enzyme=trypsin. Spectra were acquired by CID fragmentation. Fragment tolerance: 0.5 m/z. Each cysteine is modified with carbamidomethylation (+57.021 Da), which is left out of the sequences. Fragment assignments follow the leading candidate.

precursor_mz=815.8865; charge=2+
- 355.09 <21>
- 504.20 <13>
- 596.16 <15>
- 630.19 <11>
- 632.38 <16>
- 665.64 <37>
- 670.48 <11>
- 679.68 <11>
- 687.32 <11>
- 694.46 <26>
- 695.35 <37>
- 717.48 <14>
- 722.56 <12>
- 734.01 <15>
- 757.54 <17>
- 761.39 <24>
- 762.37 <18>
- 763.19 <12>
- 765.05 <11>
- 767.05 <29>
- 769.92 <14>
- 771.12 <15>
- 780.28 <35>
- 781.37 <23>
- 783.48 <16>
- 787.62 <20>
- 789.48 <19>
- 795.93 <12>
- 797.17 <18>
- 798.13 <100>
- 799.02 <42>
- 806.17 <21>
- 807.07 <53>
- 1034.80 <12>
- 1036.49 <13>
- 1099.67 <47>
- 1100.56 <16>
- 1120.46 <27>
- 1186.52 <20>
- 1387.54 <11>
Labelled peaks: y5 (632.38) | y6 (761.39) | y9 (1099.67) | y10 (1186.52) | y12^2+ (665.64) | y13 (1387.54) | y13^2+ (694.46) | b8 (757.54) | y4 or a6 (504.20) | prec-H2O^2+ (807.07) | y9 iso1 (1100.56)
Possible peptides:
1. DQGGSSPQLEQDITR, almost certain
Error: -0.6 ppm
Share of listed intensity explained: 31%
Bonds covered: 7 of 14
Neutral mass: 1629.758 Da
Residues whose order the peaks leave open: D1-Q2, G4-S5, P7-Q8, Q11-R15